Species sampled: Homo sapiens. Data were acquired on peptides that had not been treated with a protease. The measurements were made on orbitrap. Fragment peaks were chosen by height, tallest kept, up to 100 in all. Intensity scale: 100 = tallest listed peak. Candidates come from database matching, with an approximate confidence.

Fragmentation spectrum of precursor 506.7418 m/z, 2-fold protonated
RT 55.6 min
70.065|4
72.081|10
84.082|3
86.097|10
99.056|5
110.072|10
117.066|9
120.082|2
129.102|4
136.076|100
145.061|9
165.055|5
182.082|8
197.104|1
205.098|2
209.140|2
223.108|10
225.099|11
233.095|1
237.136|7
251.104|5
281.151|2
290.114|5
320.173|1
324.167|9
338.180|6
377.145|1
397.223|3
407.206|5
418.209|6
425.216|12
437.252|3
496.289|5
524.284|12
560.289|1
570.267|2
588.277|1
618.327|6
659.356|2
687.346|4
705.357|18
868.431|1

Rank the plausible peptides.
1. GSYSLSHVY (near certain)

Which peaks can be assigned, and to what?
136.076 immonium Y, 705.357 y6, 425.216 internal-SLSH, 225.099 internal-SH, 223.108 internal-SY-CO, 72.081 immonium V, 110.072 immonium H, 86.097 immonium L/I, 324.167 internal-SHV, 145.061 b2, 117.066 a2, 182.082 y1, 237.136 internal-HV, 418.209 y3, 618.327 y5, 251.104 internal-SY, 290.114 b3-H2O, 687.346 y6-H2O, 437.252 internal-LSHV, 281.151 y2, 209.140 internal-HV-CO, 868.431 y7, 233.095 internal-SY-H2O, 377.145 b4-H2O, 197.104 internal-SH-CO

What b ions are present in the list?
b2.

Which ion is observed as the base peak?
Peak m/z 136.076 -> immonium Y: the immonium ion of tyrosine.

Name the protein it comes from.
Beta-hexosaminidase subunit beta (HEXB, P07686), residues 258 to 266.

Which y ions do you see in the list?
y1, y2, y3, y5, y6 and y7.